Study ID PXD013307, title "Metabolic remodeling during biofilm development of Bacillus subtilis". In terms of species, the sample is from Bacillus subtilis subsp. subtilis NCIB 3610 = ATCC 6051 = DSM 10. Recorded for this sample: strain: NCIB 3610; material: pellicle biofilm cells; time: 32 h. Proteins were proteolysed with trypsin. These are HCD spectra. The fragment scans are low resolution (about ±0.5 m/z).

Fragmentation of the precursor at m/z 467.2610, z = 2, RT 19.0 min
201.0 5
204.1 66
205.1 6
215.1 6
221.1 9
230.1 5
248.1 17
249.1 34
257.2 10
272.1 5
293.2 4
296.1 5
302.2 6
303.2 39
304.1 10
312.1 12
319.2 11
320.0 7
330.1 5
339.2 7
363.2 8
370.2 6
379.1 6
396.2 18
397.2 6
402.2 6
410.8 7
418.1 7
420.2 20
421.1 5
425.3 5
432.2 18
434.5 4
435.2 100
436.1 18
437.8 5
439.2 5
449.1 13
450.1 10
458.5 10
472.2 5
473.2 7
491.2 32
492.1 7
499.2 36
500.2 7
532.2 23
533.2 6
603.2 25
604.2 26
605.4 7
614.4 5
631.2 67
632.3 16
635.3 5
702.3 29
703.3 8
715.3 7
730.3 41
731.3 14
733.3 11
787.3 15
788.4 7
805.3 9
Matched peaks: y2 +GK (204.1), y3 +V (303.2), y4 +V (402.2), y5 +P (499.2), b3 +RYD (435.2), b4 +P (532.2), b5 +V (631.2), b6 +V (730.3), b7 +G (787.3), b2-H2O (302.2), b3-NH3 (418.1), p-H2O 2+ (458.5), b3 M+1 (436.1), y5 M+1 (500.2), b4 M+1 (533.2), b5 M+1 (632.3), b6 M+1 (731.3), b7 M+1 (788.4)
Best candidate: RYDPVVGK
Estimated probability: 0.99
Molecular formula: C42H68N12O12; Mass error: -0.6 ppm; Bond coverage: 5 of 7; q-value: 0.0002; Protein match: RNA polymerase sigma-B factor (sigB, P06574); Precursor neutral mass: 932.507 Da; Stretches of unproven order: R1-D3